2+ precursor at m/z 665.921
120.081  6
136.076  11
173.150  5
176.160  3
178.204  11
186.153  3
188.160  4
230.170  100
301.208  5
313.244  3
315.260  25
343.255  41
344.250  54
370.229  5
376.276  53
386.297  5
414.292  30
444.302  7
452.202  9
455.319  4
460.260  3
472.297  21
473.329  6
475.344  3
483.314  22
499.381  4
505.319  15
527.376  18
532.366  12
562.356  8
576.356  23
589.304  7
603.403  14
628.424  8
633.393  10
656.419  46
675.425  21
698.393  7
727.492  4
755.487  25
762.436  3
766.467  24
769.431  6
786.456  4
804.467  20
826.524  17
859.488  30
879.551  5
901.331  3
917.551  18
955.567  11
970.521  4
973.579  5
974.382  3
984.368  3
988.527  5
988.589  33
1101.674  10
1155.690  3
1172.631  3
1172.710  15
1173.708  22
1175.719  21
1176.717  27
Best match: [TMT6plex]-LALEVAEK[TMT6plex]
Certainty: very high
Chemical formula: C55[13C]8H109N11[15N]2O17
Explained intensity: 55%
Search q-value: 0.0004
From protein: Trafficking protein particle complex subunit 4 (Trappc4, Q9ES56)
Position in protein: 204-211
Organism: Mus musculus
Measured neutral mass: 1329.827 Da
Stretches of unproven order: none
Identified fragments: 230.170 cleaved tag; 315.260 a1; 343.255 b1; 376.276 y1; 386.297 a2; 414.292 b2; 499.381 a3; 505.319 y2; 527.376 b3; 576.356 y3; 628.424 a4; 656.419 b4; 675.425 y4; 727.492 a5; 755.487 b5; 786.456 y5-H2O; 804.467 y5; 826.524 b6; 917.551 y6; 955.567 b7; 988.589 y7

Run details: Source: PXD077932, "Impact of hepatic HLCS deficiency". In terms of species, the sample is from Mus musculus. Conditions of this sample: run type: fraction series; material: liver; genotype: Hlcs floxed; time: 24 h fasted; tmt mix: eGFP-injected control and iCre-injected Hlcs liver knockout; fraction: 7. Digestion of the proteins employed trypsin. MS2 spectra: HCD, acquired on Orbitrap Fusion Lumos.